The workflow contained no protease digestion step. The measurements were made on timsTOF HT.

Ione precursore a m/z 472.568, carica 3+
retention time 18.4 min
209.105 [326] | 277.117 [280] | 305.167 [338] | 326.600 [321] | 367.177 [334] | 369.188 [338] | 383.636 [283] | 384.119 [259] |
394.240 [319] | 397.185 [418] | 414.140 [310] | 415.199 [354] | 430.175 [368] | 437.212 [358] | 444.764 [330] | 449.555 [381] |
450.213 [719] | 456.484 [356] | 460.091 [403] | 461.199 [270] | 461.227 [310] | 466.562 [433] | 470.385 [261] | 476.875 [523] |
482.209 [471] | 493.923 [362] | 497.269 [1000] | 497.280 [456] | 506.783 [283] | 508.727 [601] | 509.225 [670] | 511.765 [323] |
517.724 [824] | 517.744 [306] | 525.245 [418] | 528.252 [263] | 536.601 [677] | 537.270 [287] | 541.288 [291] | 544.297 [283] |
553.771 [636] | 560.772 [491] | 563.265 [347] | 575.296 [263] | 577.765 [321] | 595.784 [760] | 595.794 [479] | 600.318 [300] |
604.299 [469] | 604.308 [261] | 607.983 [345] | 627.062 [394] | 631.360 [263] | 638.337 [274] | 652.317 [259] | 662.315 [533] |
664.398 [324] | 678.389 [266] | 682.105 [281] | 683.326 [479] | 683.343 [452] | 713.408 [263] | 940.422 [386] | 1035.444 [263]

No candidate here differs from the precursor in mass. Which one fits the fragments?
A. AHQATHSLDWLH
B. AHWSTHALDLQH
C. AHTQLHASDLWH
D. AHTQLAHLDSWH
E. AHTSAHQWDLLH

Answer: E
How many b and y ions does each candidate match? 4 for A, 3 for B, 3 for C, 3 for D and 8 for E.

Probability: 99%
Interpreted peaks: 497.269 (y4) | 683.343 (y5) | 553.771 (y9^2+) | 604.299 (y10^2+) | 209.105 (b2) | 397.185 (b4) | 367.177 (b7^2+) | 517.724 (b9^2+) | 595.784 (y10-NH3^2+) | 450.213 (b5-H2O) | 508.727 (b9-H2O^2+) | 369.188 (a4) | 466.562 (parent-H2O^3+) | 415.199 (WDL internal) | 430.175 (QWD internal) | 509.225 (b9-H2O^2+ iso1)